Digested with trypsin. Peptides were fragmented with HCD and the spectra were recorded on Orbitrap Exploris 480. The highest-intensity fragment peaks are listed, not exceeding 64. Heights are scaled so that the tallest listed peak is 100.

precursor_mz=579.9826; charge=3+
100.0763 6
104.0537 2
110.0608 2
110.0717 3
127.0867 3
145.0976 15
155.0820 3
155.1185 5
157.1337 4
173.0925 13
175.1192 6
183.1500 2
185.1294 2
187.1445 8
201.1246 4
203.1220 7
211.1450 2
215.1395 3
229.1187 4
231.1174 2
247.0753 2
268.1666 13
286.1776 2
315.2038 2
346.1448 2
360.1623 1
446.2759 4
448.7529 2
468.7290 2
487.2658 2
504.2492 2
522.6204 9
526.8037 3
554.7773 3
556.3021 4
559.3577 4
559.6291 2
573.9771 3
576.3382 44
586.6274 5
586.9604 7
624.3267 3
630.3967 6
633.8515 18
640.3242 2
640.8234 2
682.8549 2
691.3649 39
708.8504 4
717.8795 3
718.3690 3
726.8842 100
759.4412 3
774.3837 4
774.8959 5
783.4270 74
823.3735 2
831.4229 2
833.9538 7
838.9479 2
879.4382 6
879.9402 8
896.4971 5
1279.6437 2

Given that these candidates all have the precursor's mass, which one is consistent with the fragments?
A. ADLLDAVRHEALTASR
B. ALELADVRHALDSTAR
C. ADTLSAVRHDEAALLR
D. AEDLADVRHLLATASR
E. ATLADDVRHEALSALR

E, that is, ATLADDVRHEALSALR. A count of matched b and y ions gives 2 for A, 3 for B, 2 for C, 3 for D and 17 for E.

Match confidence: almost certain
Explained peaks: 175.1192: y1 | 446.2759: y4 | 559.3577: y5 | 630.3967: y6 | 759.4412: y7 | 896.4971: y8 | 448.7529: y8++ | 526.8037: y9++ | 576.3382: y10++ | 633.8515: y11++ | 691.3649: y12++ | 726.8842: y13++ | 783.4270: y14++ | 522.6204: y14+++ | 833.9538: y15++ | 556.3021: y15+++ | 173.0925: b2 | 286.1776: b3 | 554.7773: b10++ | 682.8549: y12-NH3++ | 717.8795: y13-H2O++ | 718.3690: y13-NH3++ | 155.0820: b2-H2O | 268.1666: b3-H2O | 145.0976: a2 | 573.9771: p-H2O+++ | 157.1337: internal-LA-CO | 185.1294: internal-LA | 187.1445: internal-TL-CO | 201.1246: internal-LS | 215.1395: internal-TL | 110.0717: immonium H